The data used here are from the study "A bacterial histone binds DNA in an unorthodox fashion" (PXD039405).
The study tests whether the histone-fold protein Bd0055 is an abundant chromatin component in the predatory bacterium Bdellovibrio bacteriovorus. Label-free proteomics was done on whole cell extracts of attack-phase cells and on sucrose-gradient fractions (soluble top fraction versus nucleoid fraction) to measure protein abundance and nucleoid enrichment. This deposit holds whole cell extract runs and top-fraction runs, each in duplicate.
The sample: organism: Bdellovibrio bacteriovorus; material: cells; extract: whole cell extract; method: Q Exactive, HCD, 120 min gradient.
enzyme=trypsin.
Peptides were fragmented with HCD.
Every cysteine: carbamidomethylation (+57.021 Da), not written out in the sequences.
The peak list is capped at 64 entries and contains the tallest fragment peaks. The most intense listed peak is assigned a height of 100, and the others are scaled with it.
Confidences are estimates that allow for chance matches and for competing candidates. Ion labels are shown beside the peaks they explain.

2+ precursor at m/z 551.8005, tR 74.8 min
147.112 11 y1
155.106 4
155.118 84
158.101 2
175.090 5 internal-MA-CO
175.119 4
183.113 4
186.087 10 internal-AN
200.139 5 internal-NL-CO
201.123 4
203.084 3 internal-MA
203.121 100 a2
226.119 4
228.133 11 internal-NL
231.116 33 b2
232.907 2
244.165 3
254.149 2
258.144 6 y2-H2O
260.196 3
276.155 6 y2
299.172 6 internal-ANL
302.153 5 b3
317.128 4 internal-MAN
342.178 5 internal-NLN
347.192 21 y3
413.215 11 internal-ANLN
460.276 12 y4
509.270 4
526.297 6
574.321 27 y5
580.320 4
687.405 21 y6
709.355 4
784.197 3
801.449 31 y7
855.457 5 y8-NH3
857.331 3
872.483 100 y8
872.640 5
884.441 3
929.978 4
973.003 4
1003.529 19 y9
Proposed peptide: VMANLNIAEK
Certainty: 99%
Could also be: none close
PTMs: none; Precursor mass error: +1.1 ppm; Explained intensity: 75%; Precursor neutral mass: 1101.586 Da